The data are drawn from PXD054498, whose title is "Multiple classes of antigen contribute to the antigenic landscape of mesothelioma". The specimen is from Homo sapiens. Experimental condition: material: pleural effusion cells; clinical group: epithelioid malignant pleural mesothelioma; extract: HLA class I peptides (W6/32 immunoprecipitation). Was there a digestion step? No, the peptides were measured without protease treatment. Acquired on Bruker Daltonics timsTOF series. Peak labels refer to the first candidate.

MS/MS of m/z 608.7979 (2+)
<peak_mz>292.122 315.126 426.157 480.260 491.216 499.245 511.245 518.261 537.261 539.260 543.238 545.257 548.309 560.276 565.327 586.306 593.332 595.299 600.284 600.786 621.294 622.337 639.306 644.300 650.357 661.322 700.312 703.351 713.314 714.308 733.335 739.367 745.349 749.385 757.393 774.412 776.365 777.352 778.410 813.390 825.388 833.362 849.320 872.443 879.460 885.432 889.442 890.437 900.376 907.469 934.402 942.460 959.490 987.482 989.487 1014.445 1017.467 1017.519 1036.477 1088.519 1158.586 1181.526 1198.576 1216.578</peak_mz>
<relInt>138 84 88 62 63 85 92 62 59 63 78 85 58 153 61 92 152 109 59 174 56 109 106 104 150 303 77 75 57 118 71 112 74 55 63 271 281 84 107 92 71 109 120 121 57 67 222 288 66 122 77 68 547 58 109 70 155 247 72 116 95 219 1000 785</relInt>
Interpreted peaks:
560.276: y4
661.322: y5
774.412: y6
959.490: y8
480.260: y8^2
1088.519: y9
315.126: b3
907.469: b8
518.261: b9^2
292.122: y2-H2O
543.238: y4-NH3
644.300: y5-NH3
757.393: y6-NH3
885.432: y7-NH3
942.460: y8-NH3
426.157: b4-NH3
539.260: b5-NH3
639.306: b6-H2O
776.365: b7-H2O
777.352: b7-NH3
889.442: b8-H2O
890.437: b8-NH3
1017.519: b9-H2O
879.460: a8
600.284: parent-NH3^2
1216.578: parent
Match: QEGQITHIQY (confident, 99%)
Elemental formula: C53H81N15O18
Share of listed intensity explained: 50%
Backbone bonds with an ion: 8 of 9
Protein match: Zinc finger protein 335 (ZNF335, Q9H4Z2)
Taxon: Homo sapiens
Order not fixed by the main ion series: H7-I8